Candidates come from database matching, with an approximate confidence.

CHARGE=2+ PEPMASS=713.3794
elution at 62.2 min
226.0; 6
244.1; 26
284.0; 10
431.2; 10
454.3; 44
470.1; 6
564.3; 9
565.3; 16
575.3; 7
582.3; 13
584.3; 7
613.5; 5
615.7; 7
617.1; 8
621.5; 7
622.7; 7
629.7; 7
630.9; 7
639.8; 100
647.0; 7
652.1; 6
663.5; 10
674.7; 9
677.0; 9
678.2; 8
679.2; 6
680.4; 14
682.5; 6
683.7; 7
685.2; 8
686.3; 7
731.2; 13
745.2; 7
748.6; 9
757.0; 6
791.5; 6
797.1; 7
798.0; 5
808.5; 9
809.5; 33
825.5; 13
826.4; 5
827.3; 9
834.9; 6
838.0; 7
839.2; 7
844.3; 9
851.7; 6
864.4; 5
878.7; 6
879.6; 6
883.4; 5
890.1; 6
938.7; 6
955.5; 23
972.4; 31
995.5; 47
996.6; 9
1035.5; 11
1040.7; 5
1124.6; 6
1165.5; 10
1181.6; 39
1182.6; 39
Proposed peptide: FPGEWNLQPLPK (confidence 99%)
Theoretical neutral mass: 1424.7452 Da; Precursor mass error: -0.7 ppm; Backbone bonds with an ion: 9 of 11; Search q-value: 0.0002; Protein: Dopamine beta-hydroxylase (Dbh, Q64237); Location: 577-588; Stretches of unproven order: P9-L10, P11-K12
Labelled peaks: 226.0 is y2-H2O, 244.1 is y2, 431.2 is b4, 454.3 is y4, 564.3 is y5-H2O, 565.3 is y5-NH3, 582.3 is y5, 617.1 is b5, 639.8 is y11++, 731.2 is b6, 791.5 is y7-H2O, 809.5 is y7, 827.3 is b7-NH3, 844.3 is b7, 955.5 is b8-NH3, 972.4 is b8, 995.5 is y8, 996.6 is y8 iso1, 1124.6 is y9, 1165.5 is b10-NH3, 1181.6 is y10, 1182.6 is b10

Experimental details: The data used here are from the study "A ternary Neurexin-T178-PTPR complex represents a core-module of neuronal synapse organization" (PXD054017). Organisms in this study: Mus musculus and Rattus norvegicus. Recorded for this sample: material: brain membrane fraction; treatment: affinity purification with anti-NRX1A; method: Orbitrap Elite, CID top10. Proteins were subjected to digestion with trypsin. For these spectra the fragmentation method was CID. MS2 resolution: low (0.5 m/z tolerance).